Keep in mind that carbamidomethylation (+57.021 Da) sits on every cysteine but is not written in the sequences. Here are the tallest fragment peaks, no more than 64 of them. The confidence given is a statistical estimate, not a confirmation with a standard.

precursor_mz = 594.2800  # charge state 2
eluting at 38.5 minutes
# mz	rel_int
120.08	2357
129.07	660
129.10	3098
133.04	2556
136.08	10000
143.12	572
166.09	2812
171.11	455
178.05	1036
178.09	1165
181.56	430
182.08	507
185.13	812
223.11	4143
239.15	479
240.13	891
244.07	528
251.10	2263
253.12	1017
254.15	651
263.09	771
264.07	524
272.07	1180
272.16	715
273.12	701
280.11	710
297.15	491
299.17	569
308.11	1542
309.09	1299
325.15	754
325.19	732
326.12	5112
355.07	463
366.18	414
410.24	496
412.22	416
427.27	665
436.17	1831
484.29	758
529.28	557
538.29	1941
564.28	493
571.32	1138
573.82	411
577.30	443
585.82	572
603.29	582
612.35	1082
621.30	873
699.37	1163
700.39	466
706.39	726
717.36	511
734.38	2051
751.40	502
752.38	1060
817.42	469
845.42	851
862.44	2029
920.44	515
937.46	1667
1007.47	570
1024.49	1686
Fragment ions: immonium Y 136.08, y2+ 326.12, a2+ 223.11, y1+ 166.09, immonium C(cam) 133.04, immonium F 120.08, b2+ 251.10, b7+ 734.38, b8+ 862.44, y9+ 1024.49, y8+ 937.46, y2-H2O+ 308.11, y6+ 752.38, b6+ 621.30, b8-NH3+ 845.42, a7+ 706.39, int. SGQ 273.12, int. QKGI 427.27, b6-H2O+ 603.29, int. GI-CO 143.12, y9-NH3+ 1007.47, int. GIQ 299.17, y8-NH3+ 920.44, b7-NH3+ 717.36, b5+ 564.28, int. GI 171.11
Suggested sequence: YSGQKGIQCF
Est. probability: 99%
Modifications: only the fixed ones; Calculated monoisotopic mass: 1186.5441 Da; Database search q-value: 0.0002; Organism: Homo sapiens; Neutral mass: 1186.545 Da; Order taken from the database: G3-Q4

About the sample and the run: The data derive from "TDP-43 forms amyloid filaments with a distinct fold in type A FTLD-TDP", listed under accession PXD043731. Sample: Homo sapiens. Proteolytic enzyme: chymotrypsin. Fragment spectra were generated by HCD and measured on Orbitrap Eclipse.